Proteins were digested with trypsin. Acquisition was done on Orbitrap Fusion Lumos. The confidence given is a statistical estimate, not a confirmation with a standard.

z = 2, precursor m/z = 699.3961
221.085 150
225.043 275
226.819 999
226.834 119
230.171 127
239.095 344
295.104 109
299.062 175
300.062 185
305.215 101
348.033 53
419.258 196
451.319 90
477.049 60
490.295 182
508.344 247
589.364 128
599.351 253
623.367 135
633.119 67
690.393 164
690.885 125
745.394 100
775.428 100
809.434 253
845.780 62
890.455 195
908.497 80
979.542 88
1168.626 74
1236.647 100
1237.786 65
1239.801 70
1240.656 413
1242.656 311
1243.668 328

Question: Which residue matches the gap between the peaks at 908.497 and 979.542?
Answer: Gap: 71.045 | Match: alanine (A) | Residue mass: 71.037

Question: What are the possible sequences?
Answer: [+304.2071]-NAVGEN[+0.9840]GK[+304.2071]
Estimated probability: 99%
Runners-up: none in contention

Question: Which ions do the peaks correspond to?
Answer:
y1	451.32
y2	508.34
y3	623.37
y5	809.43
y6	908.50
y7	979.54
b1	419.26
b2	490.30
b3	589.36
b5	775.43
b6	890.46
precursor-H2O(2+)	690.39
precursor-NH3(2+)	690.89
intact tag	305.22